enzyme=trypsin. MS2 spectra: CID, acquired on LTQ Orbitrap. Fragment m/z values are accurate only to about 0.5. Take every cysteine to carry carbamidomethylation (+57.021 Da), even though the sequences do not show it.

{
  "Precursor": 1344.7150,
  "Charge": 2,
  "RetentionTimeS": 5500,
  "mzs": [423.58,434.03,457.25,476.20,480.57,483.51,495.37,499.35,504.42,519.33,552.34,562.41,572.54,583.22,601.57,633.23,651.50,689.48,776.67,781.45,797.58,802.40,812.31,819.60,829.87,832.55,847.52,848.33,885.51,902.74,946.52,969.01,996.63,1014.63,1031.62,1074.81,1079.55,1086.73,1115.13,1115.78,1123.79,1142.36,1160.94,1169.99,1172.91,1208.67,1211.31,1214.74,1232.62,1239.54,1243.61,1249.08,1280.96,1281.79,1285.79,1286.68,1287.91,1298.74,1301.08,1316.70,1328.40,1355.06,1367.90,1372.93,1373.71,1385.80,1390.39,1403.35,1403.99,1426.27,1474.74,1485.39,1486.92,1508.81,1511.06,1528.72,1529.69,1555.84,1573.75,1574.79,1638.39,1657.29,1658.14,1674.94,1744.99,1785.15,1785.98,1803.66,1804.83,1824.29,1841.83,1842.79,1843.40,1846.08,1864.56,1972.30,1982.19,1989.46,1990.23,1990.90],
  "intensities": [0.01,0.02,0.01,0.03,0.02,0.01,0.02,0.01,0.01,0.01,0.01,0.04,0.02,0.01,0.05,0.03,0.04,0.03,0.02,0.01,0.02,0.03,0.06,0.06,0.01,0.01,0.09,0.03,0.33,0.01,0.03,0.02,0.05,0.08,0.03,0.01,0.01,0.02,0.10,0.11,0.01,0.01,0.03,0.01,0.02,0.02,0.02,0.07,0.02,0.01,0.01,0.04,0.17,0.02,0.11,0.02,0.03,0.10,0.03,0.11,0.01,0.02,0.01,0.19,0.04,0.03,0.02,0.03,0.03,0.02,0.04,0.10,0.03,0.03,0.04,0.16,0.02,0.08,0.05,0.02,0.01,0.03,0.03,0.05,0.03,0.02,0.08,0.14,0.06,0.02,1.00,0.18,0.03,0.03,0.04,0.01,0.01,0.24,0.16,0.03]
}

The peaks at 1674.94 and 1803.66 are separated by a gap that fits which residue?
Here the gap is 128.72, a match for glutamate (E) with its residue mass of 129.04.

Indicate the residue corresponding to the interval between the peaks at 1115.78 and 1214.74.
Gap: 98.96 | Match: valine (V) | Residue mass: 99.07

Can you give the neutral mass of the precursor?
With 1.00728 as the proton mass, (m/z − 1.00728) × 2 = 2687.415 Da.

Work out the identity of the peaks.
689.48 [y7]; 885.51 [y9 +PV]; 1014.63 [y10 +E]; 1115.78 [y11 +T]; 1214.74 [y12 +V]; 1285.79 [y13 +A]; 1372.93 [y14 +S]; 1528.72 [y16 +GV]; 1658.14 [y17 +E]; 1744.99 [y18 +S]; 1841.83 [y19 +P]; 1280.96 [y25++]; 847.52 [b8]; 1031.62 [b10 +PS]; 1316.70 [b13 +EGV]; 1474.74 [b15 +SA]; 1573.75 [b16 +V]; 1674.94 [b17 +T]; 1803.66 [b18 +E]; 996.63 [y10-H2O]; 1298.74 [b13-H2O]; 1385.80 [b14-H2O]; 1555.84 [b16-H2O]; 1785.98 [b18-H2O]; 819.60 [a8]; 848.33 [b8 M+1]; 1286.68 [y13 M+1]; 1529.69 [y16 M+1]; 1574.79 [b16 M+1]; 1804.83 [b18 M+1]; 1842.79 [y19 M+1]

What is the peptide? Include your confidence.
GAPVEFVFPSEGVSAVTEPVGILASTK 0.99